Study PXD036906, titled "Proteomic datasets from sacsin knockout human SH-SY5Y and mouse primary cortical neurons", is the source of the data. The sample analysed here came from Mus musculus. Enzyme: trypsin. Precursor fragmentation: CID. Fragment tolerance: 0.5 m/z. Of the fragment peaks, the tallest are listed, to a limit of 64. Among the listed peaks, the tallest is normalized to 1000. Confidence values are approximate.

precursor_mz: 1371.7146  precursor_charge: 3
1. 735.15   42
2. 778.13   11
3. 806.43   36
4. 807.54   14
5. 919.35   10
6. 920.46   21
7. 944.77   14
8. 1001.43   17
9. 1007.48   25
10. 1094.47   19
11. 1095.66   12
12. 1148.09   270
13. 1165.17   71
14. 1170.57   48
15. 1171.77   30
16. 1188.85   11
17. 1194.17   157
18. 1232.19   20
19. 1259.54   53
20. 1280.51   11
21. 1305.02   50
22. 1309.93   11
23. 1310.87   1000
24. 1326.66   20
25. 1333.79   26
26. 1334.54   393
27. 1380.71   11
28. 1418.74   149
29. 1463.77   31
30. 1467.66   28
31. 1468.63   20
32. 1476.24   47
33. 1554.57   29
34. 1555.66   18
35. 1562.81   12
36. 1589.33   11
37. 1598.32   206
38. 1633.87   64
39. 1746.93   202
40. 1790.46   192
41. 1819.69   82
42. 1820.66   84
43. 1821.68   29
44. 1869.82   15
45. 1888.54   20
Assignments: [(806.43, "y5"), (920.46, "y6"), (1170.57, "y8"), (1467.66, "y11"), (1148.09, "y19++"), (1418.74, "y22++"), (1476.24, "y23++"), (1598.32, "y25++"), (919.35, "b10"), (1819.69, "b16"), (807.54, "y5 M+1"), (1468.63, "y11 M+1"), (1820.66, "b16 M+1")]
Best candidate: (+42.01)-AAPGPVSPEAPFDPSK(+229.16)PPVIEGFSPTVYSNPEGFK(+229.16), good, 90%
Chemical formula: C186[13C]8H288N40[15N]2O56; Monoisotopic mass: 4112.1188 Da; Error: +0.8 ppm; Explained intensity: 28%; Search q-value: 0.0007; Residues the ladder does not order: A1-A10, P11-F12, P14-K16, P17-S24, P25-V27, Y28-S29, P31-K35